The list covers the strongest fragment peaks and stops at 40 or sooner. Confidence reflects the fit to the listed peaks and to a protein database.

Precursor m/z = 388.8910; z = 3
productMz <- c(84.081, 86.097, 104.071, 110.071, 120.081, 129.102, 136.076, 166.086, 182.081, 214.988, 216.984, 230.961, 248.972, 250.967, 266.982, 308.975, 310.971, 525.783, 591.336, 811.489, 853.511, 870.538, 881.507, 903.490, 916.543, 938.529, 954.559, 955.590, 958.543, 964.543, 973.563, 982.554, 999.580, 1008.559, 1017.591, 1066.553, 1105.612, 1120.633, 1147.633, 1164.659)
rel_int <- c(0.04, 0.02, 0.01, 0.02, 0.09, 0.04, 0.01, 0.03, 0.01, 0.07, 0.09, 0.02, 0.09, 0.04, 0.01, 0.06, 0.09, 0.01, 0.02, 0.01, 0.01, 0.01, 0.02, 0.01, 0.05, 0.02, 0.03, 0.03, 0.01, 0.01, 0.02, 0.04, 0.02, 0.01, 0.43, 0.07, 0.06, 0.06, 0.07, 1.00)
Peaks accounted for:
imm L/I 86.097
imm F 120.081
y1 166.086
b7-NH3 881.507
b8-NH3 982.554
b8 999.580
y8 1008.559
p 1164.659
Best candidate: RIRTNRTTF (90%)
Precursor error: -1.0 ppm | Backbone bonds with an ion: 2 of 8 | Taxon: Homo sapiens | Measured neutral mass: 1163.651 Da | Order not shown by the fragments: I2-T8

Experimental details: Species listed for the study: Homo sapiens and Human immunodeficiency virus 1. Conditions of this sample: strain: CD4.221-C*12:02; material: B lymphoblastoid cells; treatment: HIV-1 NL4-3 PolV472A infection; genotype: virus Pol V472A mutant; time: 3 days post infection; extract: HLA class I peptides (W6/32 immunoprecipitation); fraction: even fraction pool. The peptides under study were measured in the absence of a protease digestion step. Acquired on Q Exactive HF.